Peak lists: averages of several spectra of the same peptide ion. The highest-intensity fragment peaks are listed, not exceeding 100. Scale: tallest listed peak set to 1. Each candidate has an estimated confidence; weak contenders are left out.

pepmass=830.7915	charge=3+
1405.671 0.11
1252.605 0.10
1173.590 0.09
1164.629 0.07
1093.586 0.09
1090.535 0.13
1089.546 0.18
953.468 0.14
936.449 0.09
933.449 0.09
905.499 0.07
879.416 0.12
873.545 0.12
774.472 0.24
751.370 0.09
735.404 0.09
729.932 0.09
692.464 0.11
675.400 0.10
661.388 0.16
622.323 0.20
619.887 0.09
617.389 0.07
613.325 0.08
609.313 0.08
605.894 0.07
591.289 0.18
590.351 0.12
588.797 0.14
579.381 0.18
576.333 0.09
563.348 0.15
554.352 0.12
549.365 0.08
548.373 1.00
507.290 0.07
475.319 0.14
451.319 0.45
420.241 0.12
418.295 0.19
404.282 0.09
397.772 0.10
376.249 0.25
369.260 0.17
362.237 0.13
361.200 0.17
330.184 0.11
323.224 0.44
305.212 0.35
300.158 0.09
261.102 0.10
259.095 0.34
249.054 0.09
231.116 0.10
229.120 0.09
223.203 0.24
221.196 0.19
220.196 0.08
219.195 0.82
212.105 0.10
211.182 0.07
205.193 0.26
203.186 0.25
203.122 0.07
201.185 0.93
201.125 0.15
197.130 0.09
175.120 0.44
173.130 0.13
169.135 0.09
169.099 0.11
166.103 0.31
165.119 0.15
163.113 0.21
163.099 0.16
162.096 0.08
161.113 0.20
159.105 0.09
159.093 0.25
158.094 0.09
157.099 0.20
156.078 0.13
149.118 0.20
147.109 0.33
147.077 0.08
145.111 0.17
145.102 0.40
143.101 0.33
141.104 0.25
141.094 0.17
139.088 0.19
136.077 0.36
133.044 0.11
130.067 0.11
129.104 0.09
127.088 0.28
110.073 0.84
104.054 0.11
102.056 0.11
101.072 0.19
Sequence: (itraq8)-K(itraq8)GPFSLYGVNIDTEWR (confidence 0.90)
PTMs: an iTRAQ 8-plex tag on the N-terminus and an iTRAQ 8-plex tag on K1 | Intensity explained: 17% | Bond coverage: 10 of 15 | Protein's organism: Escherichia coli | Order taken from the database: P3-S5, N10-D12, T13-E14
Peak annotations: immonium E (102.056) | immonium Y (136.077) | y1-NH3 (158.094) | immonium W (159.093) | y1 (175.120) | tag ion (305.212) | y2 (361.200) | b1 2+ (369.260) | b2 2+ (397.772) | b5-H2O 2+ (554.352) | b5 2+ (563.348) | y4 (591.289) | b6 2+ (619.887) | b8 2+ (729.932) | y7 (933.449) | y9 (1089.546) | y9 isotope (1090.535) | y10 (1252.605)

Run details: This sample is of Escherichia coli origin. Ions fragmented via HCD.